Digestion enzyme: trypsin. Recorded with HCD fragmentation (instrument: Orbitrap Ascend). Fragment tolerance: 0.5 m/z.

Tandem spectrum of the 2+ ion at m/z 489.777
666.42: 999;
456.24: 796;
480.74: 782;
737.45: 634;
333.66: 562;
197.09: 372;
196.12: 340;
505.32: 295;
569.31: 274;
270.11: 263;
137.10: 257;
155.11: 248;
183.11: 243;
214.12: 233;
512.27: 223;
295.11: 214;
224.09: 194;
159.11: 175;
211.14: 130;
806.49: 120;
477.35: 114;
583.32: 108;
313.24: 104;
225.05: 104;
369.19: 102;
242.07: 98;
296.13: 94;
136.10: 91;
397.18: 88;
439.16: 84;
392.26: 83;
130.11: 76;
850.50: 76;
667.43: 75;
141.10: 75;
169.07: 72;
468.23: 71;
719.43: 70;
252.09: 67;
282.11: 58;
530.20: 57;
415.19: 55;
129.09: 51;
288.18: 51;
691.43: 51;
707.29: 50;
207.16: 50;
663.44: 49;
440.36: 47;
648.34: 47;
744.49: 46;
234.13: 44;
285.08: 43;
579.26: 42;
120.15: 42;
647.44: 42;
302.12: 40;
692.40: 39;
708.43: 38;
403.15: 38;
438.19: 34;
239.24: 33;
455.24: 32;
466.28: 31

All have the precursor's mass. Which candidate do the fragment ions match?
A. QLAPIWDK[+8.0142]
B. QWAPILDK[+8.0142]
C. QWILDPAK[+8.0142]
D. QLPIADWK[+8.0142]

A
b and y ions matched to peaks: 12 for A, 3 for B, 3 for C and 6 for D.

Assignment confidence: 0.99
Peaks accounted for: 666.42 y5; 456.24 y3; 480.74 parent-H2O++; 737.45 y6; 333.66 y5++; 505.32 b5-H2O; 569.31 y4; 270.11 y2; 137.10 y1-H2O; 155.11 y1; 214.12 a2; 295.11 b3-H2O; 224.09 b2-H2O; 159.11 imm(W); 806.49 b7-H2O; 313.24 b3; 369.19 y6++; 242.07 b2; 439.16 y3-NH3; 392.26 b4-H2O; 850.50 y7; 667.43 y5 iso1; 719.43 y6-H2O; 252.09 y2-H2O; 691.43 b6-H2O; 648.34 y5-H2O; 438.19 y3-H2O